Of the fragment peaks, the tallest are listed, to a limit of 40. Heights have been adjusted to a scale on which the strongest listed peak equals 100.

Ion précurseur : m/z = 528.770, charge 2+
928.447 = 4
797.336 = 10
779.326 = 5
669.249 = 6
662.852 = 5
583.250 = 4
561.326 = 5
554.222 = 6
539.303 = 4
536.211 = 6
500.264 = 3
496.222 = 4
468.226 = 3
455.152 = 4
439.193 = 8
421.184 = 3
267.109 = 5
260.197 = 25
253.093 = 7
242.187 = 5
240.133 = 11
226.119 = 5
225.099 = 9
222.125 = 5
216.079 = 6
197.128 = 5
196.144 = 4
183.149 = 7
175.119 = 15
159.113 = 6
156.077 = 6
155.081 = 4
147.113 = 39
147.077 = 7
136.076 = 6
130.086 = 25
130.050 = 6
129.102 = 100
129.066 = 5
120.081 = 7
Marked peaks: 147.113 (y1); 260.197 (y2); 561.326 (y5); 928.447 (y8); 496.222 (b4); 583.250 (b5); 797.336 (b7); 129.102 (y1-H2O); 130.086 (y1-NH3); 242.187 (y2-H2O); 226.119 (b2-H2O); 779.326 (b7-H2O); 439.193 (internal DHSV); 455.152 (internal DDHS)
Peptide call: KDDHSVDIK
Probability: 50%
Close rivals: KDDHSVDLK [50%]

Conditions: The sample: material: conidial surface peptides (trypsin shaving); medium: potato dextrose agar. The protease here was trypsin. For these measurements the instrument was Q Exactive HF.